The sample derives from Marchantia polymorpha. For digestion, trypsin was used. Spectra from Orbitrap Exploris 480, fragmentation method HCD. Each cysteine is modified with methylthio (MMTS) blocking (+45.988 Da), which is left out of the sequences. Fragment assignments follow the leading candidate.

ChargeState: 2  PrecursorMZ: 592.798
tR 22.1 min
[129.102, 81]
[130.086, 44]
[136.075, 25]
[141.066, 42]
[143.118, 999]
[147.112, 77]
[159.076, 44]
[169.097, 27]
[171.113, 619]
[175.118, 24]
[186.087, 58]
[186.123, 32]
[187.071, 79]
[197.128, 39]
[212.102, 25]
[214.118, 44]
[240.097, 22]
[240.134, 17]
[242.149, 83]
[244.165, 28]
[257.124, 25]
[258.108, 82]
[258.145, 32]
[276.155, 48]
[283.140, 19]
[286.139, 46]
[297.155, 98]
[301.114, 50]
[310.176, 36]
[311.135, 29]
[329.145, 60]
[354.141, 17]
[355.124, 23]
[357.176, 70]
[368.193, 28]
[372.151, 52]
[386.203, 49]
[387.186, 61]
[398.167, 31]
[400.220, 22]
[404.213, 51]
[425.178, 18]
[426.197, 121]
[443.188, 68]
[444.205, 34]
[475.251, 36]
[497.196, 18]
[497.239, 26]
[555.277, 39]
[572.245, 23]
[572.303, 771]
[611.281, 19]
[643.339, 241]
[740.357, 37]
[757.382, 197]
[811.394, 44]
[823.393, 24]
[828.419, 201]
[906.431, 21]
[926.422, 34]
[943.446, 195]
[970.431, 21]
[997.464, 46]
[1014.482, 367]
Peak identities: {"y1 +K": 147.112, "y2 +E": 276.155, "y3 +Q": 404.213, "y4 +A": 475.251, "y5 +P": 572.303, "y6 +A": 643.339, "y7 +N": 757.382, "y8 +A": 828.419, "y9 +D": 943.446, "y10 +A": 1014.482, "b2 +AV": 171.113, "b3 +A": 242.149, "b4 +D": 357.176, "y1-H2O": 129.102, "y1-NH3": 130.086, "y2-H2O": 258.145, "y3-H2O": 386.203, "y3-NH3": 387.186, "y5-NH3": 555.277, "y7-NH3": 740.357, "y8-NH3": 811.394, "y9-NH3": 926.422, "y10-NH3": 997.464, "a2": 143.118, "int AD-CO": 159.076, "int AP": 169.097, "int AN": 186.087, "int AD": 187.071, "int QE-H2O": 240.097, "int APA": 240.134, "int ANA": 257.124, "int QE": 258.108, "int NAP": 283.140, "int VAD": 286.139, "int PAQ": 297.155, "int DAN": 301.114, "int AQE-H2O": 311.135, "int AQE": 329.145, "int APAQ": 368.193, "int ADAN": 372.151, "int PAQE": 426.197}
Plausible peptides:
#1 AVADANAPAQEK | 0.99
Calculated monoisotopic mass: 1183.5833 Da | Explained intensity: 89% | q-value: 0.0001 | Neutral mass: 1183.581 Da | Order not fixed by the main ion series: A1-V2